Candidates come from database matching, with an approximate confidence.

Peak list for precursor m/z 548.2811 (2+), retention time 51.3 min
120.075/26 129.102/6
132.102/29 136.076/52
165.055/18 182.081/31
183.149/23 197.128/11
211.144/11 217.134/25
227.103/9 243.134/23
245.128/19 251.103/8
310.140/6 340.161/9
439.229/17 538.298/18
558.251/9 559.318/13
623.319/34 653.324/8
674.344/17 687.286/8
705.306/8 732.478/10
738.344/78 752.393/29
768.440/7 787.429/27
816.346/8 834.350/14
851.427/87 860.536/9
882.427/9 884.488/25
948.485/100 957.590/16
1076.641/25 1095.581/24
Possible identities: {"FPLDLRTSM[Oxidation]": "99%"}
Modified residues: oxidation on M9
Molecular formula: C48H78N12O15S
Theoretical neutral mass: 1094.5430 Da
Mass error: +4.2 ppm
Intensity explained: 47%
Cleavages seen: 4 of 8
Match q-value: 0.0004
Neutral mass: 1094.548 Da
Order taken from the database: L5-M9
Peak identities: 623.319 y5 | 738.344 y6 | 851.427 y7 | 948.485 y8 | 245.128 b2 | 559.318 y5-CH4SO | 674.344 y6-CH4SO | 787.429 y7-CH4SO | 884.488 y8-CH4SO | 217.134 a2

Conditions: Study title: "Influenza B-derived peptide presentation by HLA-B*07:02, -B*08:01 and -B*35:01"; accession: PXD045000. The sample under study is from Homo sapiens. Sample details: strain: C1R.B*35:01; material: B-lymphoblastoid cells; genotype: transfected with HLA-B*35:01; treatment: uninfected; extract: HLA class I peptides immunopurified with W6/32 antibody; fraction: pool 5. No protease was used to prepare these peptides. These spectra were measured on Q Exactive.